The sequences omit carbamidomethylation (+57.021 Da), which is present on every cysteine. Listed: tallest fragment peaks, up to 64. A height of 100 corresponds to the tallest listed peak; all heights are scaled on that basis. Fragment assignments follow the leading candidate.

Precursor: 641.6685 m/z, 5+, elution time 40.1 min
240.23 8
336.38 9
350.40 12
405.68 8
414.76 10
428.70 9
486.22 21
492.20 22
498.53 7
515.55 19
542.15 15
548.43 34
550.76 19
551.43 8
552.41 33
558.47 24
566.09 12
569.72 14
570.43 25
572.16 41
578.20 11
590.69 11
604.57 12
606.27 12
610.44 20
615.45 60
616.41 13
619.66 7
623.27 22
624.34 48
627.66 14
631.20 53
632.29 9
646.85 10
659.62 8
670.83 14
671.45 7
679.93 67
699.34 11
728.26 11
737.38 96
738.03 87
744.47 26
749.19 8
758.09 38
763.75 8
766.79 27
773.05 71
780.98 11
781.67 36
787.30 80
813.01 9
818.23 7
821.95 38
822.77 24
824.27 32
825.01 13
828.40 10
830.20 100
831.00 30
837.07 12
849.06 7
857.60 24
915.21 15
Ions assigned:
| m/z | ion |
|---|---|
| 428.70 | y7^2 |
| 486.22 | y8^2 +D |
| 550.76 | y9^2 +E |
| 615.45 | y10^2 +E |
| 679.93 | y11^2 +E |
| 737.38 | y12^2 +D |
| 773.05 | y13^2 +A |
| 837.07 | y14^2 +Q |
| 558.47 | y14^3 |
| 744.47 | y19^3 |
| 787.30 | y20^3 +Q |
| 830.20 | y21^3 +E |
| 570.43 | b5 |
| 766.79 | b13^2 |
| 578.20 | b15^3 +QA |
| 240.23 | b2-18 |
| 699.34 | b6-18 |
| 857.60 | b15-18^2 |
Proposed peptide: EKPNTFEQDKEGEQADEEEDEGDNEHR
Confidence: 90%
Not ruled out: none found
Precursor error: +0.8 ppm
Bonds covered: 12 of 26
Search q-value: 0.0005
Protein's organism: Saccharomyces cerevisiae
Stretches of unproven order: E1-T5, D9-E13, E21-R27

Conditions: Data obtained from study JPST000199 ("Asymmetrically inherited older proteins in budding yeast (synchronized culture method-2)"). The sample is from Saccharomyces cerevisiae. The sample: run type: fraction series; material: mother cells; time: one synchronized cell cycle from virgin G1 cells; fraction: 2. Protease for the digest: trypsin. Instrument of acquisition: LTQ Orbitrap. Fragment m/z values are accurate only to about 0.5.